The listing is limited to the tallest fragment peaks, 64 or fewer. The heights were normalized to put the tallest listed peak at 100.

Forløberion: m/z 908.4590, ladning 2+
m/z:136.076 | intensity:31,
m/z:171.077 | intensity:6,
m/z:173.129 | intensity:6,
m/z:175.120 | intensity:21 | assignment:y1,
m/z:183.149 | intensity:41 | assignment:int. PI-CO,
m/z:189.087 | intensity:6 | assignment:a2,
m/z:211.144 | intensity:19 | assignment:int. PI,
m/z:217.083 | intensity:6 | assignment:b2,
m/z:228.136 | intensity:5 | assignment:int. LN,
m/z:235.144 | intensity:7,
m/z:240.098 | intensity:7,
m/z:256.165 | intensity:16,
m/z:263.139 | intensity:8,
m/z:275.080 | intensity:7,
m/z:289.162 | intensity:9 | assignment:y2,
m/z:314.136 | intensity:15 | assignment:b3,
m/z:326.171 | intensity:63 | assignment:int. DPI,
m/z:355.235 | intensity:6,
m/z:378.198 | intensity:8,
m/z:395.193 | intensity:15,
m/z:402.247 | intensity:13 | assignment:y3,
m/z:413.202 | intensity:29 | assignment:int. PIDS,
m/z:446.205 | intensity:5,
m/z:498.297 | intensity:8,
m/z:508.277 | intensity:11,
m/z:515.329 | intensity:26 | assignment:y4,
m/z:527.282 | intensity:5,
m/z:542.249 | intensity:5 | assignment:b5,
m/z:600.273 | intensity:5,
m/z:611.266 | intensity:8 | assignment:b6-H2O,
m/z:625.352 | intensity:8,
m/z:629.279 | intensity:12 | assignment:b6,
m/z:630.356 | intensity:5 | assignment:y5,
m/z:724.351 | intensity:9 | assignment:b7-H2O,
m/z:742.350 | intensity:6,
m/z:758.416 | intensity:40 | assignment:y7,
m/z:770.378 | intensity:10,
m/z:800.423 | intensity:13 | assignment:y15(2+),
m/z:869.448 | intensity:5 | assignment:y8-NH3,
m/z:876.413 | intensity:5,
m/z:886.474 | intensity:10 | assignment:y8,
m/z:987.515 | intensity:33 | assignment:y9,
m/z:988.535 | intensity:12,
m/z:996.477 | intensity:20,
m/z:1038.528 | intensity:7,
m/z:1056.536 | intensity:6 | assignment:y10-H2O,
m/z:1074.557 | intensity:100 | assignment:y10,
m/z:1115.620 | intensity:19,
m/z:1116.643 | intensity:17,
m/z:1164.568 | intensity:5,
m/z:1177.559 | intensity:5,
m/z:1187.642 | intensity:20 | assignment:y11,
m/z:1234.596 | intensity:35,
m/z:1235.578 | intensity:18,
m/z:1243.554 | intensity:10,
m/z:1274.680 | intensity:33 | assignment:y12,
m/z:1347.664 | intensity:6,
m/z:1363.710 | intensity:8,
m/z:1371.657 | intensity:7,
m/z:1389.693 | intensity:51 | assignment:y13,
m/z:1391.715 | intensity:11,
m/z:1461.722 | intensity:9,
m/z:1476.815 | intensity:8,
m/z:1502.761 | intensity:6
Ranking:
- TDPIDSISTQGADILNR [0.99]
Modifications: none | Share of listed intensity explained: 61% | Bonds covered: 14 of 16 | Measured neutral mass: 1814.903 Da

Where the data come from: Digestion: trypsin. Fragmentation technique: HCD.